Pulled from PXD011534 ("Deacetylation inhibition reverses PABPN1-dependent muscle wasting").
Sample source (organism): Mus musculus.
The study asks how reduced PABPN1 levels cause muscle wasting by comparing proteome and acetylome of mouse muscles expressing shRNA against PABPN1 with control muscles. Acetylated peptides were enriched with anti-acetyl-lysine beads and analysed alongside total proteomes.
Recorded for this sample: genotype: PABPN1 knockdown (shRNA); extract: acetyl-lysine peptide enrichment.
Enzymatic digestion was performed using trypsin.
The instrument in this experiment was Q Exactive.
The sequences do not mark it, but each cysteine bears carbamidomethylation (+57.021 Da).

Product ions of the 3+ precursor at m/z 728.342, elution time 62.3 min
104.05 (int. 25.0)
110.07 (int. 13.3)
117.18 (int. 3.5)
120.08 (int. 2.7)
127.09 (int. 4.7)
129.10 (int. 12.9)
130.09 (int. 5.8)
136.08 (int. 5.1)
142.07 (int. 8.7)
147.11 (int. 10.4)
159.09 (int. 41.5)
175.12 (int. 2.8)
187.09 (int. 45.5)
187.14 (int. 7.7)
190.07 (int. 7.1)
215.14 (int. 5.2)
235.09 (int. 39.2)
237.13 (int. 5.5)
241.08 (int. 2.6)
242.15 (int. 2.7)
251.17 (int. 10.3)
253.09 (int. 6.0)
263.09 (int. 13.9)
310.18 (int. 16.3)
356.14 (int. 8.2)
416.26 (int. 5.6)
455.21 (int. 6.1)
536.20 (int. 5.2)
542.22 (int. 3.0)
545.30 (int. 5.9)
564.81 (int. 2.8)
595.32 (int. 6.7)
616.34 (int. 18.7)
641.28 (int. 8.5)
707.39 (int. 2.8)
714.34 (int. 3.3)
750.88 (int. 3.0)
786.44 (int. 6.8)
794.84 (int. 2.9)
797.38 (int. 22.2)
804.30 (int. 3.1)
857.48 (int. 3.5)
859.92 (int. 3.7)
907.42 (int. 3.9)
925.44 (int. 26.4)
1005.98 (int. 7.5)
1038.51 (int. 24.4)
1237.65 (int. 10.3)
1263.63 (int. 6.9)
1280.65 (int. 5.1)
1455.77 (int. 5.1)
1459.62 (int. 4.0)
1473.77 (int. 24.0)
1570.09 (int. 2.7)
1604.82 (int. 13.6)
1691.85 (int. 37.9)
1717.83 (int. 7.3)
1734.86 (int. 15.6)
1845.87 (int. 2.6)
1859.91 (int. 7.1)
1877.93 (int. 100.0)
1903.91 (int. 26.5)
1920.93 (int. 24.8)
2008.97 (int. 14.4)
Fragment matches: 147.11 y_1, 310.18 y_2, 595.32 y_4, 797.38 y_6, 925.44 y_7, 1038.51 y_8, 1280.65 y_10, 1734.86 y_14, 1920.93 y_15, 263.09 b_2, 536.20 b_4, 804.30 b_6, 129.10 y_1-H2O, 130.09 y_1-NH3, 907.42 y_7-H2O, 1263.63 y_10-NH3, 1717.83 y_14-NH3, 1903.91 y_15-NH3, 235.09 a_2, 237.13 internal-HV, 242.15 internal-IQ, 356.14 internal-SMH, 455.21 internal-SMHV, 542.22 internal-WSMH, 104.05 imm(M), 110.07 imm(H), 136.08 imm(Y), 159.09 imm(W)
Top candidate: MMWSMHVAK[Carbamyl]IQSDREYK
Certainty: 0.85
Not ruled out: another sequence or form (0.15)
Mods: carbamylation on K9
Elemental formula: C94H147N27O27S3
Intensity explained: 49%
Cleavages seen: 11 of 16
Protein: Nebulin (Neb, A0A571BF58)
Organism: Mus musculus